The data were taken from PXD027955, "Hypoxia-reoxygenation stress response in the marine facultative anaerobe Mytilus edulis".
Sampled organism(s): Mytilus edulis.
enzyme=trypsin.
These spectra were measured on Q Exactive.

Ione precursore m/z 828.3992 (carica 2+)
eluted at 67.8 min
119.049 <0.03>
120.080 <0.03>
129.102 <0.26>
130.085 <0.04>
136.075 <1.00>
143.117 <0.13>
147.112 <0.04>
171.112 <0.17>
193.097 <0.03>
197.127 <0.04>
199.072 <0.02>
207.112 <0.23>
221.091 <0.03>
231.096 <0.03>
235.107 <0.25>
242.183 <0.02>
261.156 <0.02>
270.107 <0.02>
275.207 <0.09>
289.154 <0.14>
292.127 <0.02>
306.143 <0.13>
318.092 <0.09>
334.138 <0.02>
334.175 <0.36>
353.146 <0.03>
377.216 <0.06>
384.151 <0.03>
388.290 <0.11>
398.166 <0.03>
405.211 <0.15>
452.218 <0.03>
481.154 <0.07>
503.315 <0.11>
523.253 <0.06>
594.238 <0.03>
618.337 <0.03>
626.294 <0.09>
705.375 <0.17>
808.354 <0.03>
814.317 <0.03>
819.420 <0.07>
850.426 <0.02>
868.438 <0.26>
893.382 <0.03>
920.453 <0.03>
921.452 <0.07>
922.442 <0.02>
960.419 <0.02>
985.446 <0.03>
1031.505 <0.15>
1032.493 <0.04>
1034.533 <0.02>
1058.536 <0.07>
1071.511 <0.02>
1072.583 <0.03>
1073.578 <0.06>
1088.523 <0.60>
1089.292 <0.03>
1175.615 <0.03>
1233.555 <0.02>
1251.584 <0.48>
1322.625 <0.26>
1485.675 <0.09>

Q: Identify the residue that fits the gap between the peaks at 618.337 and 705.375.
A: Gap 87.038: serine (S), residue mass 87.032.

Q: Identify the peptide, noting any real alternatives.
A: VAYAYGYYSDDLKK
Conf.: almost certain
Also possible: none found

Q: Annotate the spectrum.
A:
- y1, 147.11
- y2, 275.21
- y3, 388.29
- y4, 503.32
- y5, 618.34
- y6, 705.38
- y7, 868.44
- y8, 1031.51
- y9, 1088.52
- y10, 1251.58
- y10(2+), 626.29
- y11, 1322.63
- y12, 1485.68
- b2, 171.11
- b3, 334.18
- b4, 405.21
- y1-H2O, 129.10
- y1-NH3, 130.09
- y7-H2O, 850.43
- a2, 143.12
- a4, 377.22
- internal-YG-CO, 193.10
- internal-AY-CO, 207.11
- internal-YG, 221.09
- internal-AY, 235.11
- internal-LK, 242.18
- internal-AYG, 292.13
- internal-AYA, 306.14
- internal-SDD, 318.09
- internal-YGY, 384.15
- internal-YAY, 398.17
- internal-YSDD, 481.15
- imm Y, 136.08